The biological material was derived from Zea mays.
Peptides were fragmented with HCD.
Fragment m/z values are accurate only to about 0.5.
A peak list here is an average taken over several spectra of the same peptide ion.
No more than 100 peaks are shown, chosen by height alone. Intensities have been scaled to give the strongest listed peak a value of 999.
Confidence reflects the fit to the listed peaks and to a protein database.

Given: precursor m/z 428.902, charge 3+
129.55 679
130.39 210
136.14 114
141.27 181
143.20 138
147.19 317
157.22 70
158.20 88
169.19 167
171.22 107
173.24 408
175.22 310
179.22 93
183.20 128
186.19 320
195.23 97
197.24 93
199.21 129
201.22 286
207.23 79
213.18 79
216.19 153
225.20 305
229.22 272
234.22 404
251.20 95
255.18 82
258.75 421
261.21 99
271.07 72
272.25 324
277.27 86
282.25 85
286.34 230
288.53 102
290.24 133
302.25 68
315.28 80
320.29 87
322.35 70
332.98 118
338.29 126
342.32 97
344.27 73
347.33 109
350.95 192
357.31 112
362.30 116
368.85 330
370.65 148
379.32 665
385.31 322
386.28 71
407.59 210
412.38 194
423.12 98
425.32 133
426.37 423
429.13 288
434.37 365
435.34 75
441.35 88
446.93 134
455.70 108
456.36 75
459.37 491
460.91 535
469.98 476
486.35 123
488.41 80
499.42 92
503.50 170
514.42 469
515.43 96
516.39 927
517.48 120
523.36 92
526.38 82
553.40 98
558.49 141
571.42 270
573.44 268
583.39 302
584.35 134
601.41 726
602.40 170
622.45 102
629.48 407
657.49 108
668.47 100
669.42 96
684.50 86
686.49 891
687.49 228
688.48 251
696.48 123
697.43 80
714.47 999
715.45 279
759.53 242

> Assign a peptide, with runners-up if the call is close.
1. RDIESLHSLSK | 99%

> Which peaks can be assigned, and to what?
- 147.19: y1
- 216.19: y2-H2O
- 234.22: y2
- 255.18: b2-NH3
- 272.25: b2
- 286.34: y5^2
- 347.33: y3
- 357.31: a3
- 385.31: b3
- 426.37: b7^2
- 434.37: y4
- 435.34: y4+i
- 469.98: b8^2
- 514.42: b4
- 515.43: b4+i
- 526.38: b9^2
- 571.42: y5
- 601.41: b5
- 602.40: b5+i
- 684.50: y6
- 714.47: b6
- 715.45: b6+i

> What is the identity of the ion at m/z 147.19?
That peak, m/z 147.19, is y1: the last residue (K), charge 1+.

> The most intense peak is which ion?
The peak at m/z 714.47 is the ion b6, which here means the first 6 residues (RDIESL), charge 1+.

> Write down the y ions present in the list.
y1, y2, y3, y4, y5 and y6.